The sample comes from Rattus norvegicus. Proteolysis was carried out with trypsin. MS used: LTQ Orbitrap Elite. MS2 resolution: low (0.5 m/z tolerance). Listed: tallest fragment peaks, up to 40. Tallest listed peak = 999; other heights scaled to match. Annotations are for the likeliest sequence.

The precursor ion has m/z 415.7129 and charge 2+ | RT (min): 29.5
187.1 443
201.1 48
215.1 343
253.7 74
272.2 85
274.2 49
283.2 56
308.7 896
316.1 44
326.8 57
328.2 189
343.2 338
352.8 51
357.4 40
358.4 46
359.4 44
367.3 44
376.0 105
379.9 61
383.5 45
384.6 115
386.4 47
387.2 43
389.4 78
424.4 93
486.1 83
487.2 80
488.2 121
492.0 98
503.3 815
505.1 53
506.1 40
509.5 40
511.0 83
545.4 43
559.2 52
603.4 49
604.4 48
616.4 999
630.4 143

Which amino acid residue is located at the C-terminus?
R = arginine.

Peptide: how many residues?
It contains 7 residues.

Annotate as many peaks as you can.
y2 (272.2), y3 (343.2), y4 (503.3), y5 (616.4), y5 2+ (308.7), b2 (215.1), b3 (328.2), b4 (488.2), b5 (559.2), y4-NH3 (486.1), a2 (187.1)

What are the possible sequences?
DVLC[+57.0215]APR [99%]

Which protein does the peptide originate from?
Golgin B1 (Golgb1, G3V6A8), residues 613 to 619.

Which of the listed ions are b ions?
b2, b3, b4 and b5.